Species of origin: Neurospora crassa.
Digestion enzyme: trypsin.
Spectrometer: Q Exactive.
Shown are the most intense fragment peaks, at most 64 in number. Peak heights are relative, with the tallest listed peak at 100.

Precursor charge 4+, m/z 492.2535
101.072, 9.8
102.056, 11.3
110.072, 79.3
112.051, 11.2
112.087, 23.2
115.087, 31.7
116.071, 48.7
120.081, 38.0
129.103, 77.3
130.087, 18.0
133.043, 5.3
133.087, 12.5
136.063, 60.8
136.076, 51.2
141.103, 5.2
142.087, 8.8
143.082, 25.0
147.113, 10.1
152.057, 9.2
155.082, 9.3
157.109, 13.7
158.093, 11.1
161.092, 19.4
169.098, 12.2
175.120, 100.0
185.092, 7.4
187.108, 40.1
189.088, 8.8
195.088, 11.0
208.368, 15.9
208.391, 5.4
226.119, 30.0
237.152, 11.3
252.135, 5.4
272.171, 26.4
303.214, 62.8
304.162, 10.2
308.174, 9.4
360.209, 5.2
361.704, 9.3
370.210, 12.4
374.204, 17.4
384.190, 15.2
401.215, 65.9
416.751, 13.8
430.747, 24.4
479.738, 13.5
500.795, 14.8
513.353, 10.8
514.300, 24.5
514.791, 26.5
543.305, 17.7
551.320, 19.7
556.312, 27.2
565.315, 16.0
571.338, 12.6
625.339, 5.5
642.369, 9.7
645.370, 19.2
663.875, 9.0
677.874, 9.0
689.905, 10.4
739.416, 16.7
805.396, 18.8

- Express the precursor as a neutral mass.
  Neutral mass: 1964.985 Da; formula: (m/z − 1.00728) × 4.

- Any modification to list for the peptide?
  Yes, this peptide has phosphorylation on S4.

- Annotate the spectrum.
  Imm-Q at 101.072; Imm-E at 102.056; Imm-H at 110.072; Imm-R-NH3 at 112.087; y(1)-H2O at 157.109; y(1)-NH3 at 158.093; y(1) at 175.120; y(2) at 304.162; y(6)++ at 370.210; b(6)-H3PO4++ at 374.204; y(3)-NH3 at 384.190; y(3) at 401.215; b(7)-H3PO4++ at 430.747; b(7)++ at 479.738; y(4) at 514.300; b(9)-H3PO4++ at 514.791; b(10)-H3PO4++ at 565.315; y(5)-NH3 at 625.339; y(5) at 642.369; b(12)-H3PO4++ at 677.874; y(6) at 739.416

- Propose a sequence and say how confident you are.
  RHVS[Phospho]REIPATPQIPER
Est. probability: 99%
Other contenders: nothing close

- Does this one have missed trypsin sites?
  Cleavage was missed after R1 and R5, for a total of 2.

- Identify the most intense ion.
  The peak at m/z 175.120 is the ion y(1), which here means the last residue (R), charge 1+.